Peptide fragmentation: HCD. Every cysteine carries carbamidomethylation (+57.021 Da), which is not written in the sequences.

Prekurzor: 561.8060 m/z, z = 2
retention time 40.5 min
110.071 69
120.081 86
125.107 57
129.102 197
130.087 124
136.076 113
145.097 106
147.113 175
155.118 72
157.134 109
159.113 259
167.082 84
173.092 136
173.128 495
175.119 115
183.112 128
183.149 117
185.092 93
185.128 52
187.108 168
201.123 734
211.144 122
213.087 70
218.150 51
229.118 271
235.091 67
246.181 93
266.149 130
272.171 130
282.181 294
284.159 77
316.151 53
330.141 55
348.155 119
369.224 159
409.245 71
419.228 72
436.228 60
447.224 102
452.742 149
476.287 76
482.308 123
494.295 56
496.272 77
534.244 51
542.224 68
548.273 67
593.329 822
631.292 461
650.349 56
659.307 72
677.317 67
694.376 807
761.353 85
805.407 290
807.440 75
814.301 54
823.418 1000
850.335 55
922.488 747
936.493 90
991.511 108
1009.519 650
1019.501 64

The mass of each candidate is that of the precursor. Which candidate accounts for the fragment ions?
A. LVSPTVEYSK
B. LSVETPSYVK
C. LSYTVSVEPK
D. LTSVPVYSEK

Best fit: B
Per candidate, the matched b and y ions number 3 for A, 10 for B, 4 for C and 2 for D.

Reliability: 99%
Peak labels: 129.102 (y1-18), 130.087 (y1-17), 136.076 (imm. Y), 147.113 (y1), 159.113 (int(SV-28)), 167.082 (int(PS-18)), 173.128 (a2), 183.112 (b2-18), 185.092 (int(PS)), 187.108 (int(SV)), 201.123 (b2), 229.118 (int(VE)), 246.181 (y2), 282.181 (b3-18), 316.151 (int(SVE)), 348.155 (int(PSY)), 409.245 (y3), 447.224 (int(PSYV)), 452.742 (y8-18(2+)), 496.272 (y4), 593.329 (y5), 694.376 (y6), 805.407 (y7-18), 823.418 (y7), 922.488 (y8), 991.511 (y9-18), 1009.519 (y9)